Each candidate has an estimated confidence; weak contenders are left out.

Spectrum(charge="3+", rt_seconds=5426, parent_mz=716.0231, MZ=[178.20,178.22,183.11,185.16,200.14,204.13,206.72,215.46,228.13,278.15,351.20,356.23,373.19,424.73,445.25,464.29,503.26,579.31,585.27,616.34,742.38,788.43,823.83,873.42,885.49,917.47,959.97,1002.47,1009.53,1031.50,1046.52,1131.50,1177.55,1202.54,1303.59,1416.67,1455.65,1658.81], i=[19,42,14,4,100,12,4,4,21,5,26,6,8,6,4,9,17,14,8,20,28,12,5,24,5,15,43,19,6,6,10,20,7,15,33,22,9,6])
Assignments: 204.13 -> y2 +GK, 351.20 -> y3 +F, 464.29 -> y4 +I, 579.31 -> y5 +D, 742.38 -> y6 +Y, 873.42 -> y7 +M, 1002.47 -> y8 +E, 1131.50 -> y9 +E, 1202.54 -> y10 +A, 1303.59 -> y11 +T, 1416.67 -> y12 +I, 1658.81 -> y13 +K(+114.04), 959.97 -> y15^2 +PY, 228.13 -> b2 +NL, 200.14 -> a2, 356.23 -> int K(+114.04)I, 503.26 -> int PYK(+114.04), 616.34 -> int LPYK(+114.04), 788.43 -> int PYK(+114.04)ITA
Peptide call: NLPYK(+114.04)ITAEEMYDIFGK
Match probability: 99%
Could also be: -
Modified residues: a diglycine remnant of ubiquitin on K5 | Monoisotopic mass: 2145.0452 Da | Explained intensity: 71% | Cleavages seen: 13 of 16 | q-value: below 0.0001 | Protein: Splicing factor 3B subunit 6 (SF3B6, Q9Y3B4) | Taxon: Homo sapiens | Precursor neutral mass: 2145.047 Da

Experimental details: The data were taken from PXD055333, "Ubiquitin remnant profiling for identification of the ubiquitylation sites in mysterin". The sample under study is from Homo sapiens. Conditions of this sample: strain: HEK293T; material: cells; genotype: mysterin RING finger mutant (H4014N) overexpression; extract: K-ε-GG ubiquitin remnant peptide enrichment. The digesting enzyme was trypsin. Data were collected with HCD fragmentation on Orbitrap Fusion Lumos.